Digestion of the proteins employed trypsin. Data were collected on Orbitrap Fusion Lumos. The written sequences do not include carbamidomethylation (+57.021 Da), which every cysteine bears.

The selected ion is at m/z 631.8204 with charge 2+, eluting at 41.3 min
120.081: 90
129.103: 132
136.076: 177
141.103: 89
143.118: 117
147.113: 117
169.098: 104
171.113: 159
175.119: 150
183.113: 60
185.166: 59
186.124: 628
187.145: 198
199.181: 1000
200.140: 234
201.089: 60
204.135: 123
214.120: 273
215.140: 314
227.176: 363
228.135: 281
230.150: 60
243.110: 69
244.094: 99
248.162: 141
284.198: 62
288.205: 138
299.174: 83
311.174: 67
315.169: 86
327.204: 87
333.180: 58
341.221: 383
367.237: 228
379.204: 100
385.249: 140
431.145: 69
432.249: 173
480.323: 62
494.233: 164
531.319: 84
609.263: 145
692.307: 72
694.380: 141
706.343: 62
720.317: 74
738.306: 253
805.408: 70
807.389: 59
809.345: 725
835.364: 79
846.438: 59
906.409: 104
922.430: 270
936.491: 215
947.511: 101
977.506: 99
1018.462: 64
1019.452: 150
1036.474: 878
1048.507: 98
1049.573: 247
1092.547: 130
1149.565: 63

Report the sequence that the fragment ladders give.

For the precursor at m/z 631.8204 in charge state 2+, the neutral mass is 1261.626 Da.

y series, C-terminal residue first, counted from water plus a proton (19.018):
y1 147.113: +128.095 = K
y2 248.162: +101.049 = T
y3 379.204: +131.042 = M
y4 494.233: +115.029 = D
y5 609.263: +115.030 = D
y6 738.306: +129.043 = E
y7 809.345: +71.039 = A
y8 922.430: +113.085 = L/I
y9 1036.474: +114.044 = N
y10 1149.565: +113.091 = L/I
The whole peptide (MH+) lies 113.07 above the last y ion, matching L/I

b series (read from the N-terminus; start 1.007, a proton):
b2 227.176: +226.169 = perhaps L/I + L/I
b3 341.221: +114.045 = N

The peptide comes out as LINLAEDDMTK, calculated mass 1261.622 Da. The ladders do not distinguish L from I.

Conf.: secure
Labelled peaks: 129.103 is y1-H2O, 147.113 is y1, 199.181 is a2, 200.140 is internal IN-CO, 201.089 is internal AE, 227.176 is b2, 228.135 is internal IN, 230.150 is y2-H2O, 248.162 is y2, 299.174 is internal NLA, 341.221 is b3, 379.204 is y3, 431.145 is internal AEDD, 494.233 is y4, 609.263 is y5, 738.306 is y6, 809.345 is y7, 922.430 is y8, 1018.462 is y9-H2O, 1019.452 is y9-NH3, 1036.474 is y9, 1149.565 is y10